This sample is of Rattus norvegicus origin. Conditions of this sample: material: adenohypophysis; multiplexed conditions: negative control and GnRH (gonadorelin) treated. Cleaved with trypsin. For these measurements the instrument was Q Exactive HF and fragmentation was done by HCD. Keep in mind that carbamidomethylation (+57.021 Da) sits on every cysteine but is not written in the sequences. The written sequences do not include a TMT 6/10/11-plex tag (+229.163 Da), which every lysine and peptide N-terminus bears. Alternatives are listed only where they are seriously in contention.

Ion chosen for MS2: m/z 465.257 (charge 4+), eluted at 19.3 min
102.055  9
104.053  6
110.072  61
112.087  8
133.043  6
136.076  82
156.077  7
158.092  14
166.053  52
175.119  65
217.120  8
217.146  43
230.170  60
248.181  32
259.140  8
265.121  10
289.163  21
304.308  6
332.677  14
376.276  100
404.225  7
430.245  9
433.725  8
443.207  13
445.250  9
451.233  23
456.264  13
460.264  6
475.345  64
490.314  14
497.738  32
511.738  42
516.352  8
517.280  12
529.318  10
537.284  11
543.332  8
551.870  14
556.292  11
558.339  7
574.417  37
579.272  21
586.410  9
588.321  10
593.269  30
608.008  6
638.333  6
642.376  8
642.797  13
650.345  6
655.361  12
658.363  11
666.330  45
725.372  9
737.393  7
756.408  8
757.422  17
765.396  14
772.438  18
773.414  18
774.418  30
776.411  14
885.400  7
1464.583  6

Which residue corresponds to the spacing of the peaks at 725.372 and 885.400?
Gap 160.028: cysteine (C) with carbamidomethylation, residue mass 160.031.

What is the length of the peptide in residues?
Peptide length = 12 residues.

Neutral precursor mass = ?
It comes to 1856.999 Da, via (m/z − 1.00728) × 4.

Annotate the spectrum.
y1 at 376.276, y2 at 475.345, y3 at 574.417, b3 at 517.280, b4 at 588.321, b5 at 725.372, b6 at 885.400, b6++ at 443.207, b7++ at 511.738, b8++ at 593.269, b9++ at 642.797, imm E at 102.055, imm H at 110.072, imm C(cam) at 133.043, imm Y at 136.076, whole tag at 230.170

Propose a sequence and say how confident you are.
1. ASEAHCHYVVVK | confident

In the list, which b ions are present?
b3, b4, b5, b6, b7, b8 and b9.

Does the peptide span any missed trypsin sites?
No, none.

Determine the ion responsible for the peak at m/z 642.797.
m/z 642.797 is identified as b9++, representing the first 9 residues (ASEAHCHYV), charge 2+.

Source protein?
Peroxisomal acyl-coenzyme A oxidase 1 (Acox1, P07872), residues 526 to 537.